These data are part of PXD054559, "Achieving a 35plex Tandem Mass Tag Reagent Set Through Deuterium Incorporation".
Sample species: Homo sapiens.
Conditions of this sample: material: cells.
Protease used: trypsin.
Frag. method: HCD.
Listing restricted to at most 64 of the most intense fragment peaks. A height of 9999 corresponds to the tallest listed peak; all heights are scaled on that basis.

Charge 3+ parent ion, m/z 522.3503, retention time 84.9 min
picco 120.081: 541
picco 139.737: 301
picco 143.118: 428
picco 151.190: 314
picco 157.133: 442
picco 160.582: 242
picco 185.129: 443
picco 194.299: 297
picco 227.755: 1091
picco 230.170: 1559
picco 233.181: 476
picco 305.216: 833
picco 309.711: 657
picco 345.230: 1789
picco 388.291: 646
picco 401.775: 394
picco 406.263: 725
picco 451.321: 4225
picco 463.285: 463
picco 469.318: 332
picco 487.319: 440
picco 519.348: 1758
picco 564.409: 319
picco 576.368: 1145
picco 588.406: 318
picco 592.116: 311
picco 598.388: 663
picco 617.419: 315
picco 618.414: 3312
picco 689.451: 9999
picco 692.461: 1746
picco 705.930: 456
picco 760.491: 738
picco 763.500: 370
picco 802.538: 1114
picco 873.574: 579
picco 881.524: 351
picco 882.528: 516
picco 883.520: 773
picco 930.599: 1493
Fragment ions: 451.321 (y1 +K[+304.2071]), 692.461 (y4 +GLA), 763.500 (y5 +A), 406.263 (b1 +[+304.2071]-T), 519.348 (b2 +L), 618.414 (b3 +V), 689.451 (b4 +A), 802.538 (b5 +L), 873.574 (b6 +A), 930.599 (b7 +G), 309.711 (y3-NH3^2), 157.133 (internal-AL-CO), 185.129 (internal-AL), 305.216 (tag ion)
Sequence: [+304.2071]-TLVALAGLAK[+304.2071], probability 99%
Formula: C60[13C]14H131N13[15N]4O18
Share of listed intensity explained: 65%
Backbone bonds with an ion: 8 of 9
Protein match: Calponin-3 (CNN3, Q15417)
Observed mass: 1564.029 Da
Peptide ends: one end was not made by the enzyme
Order taken from the database: L8-A9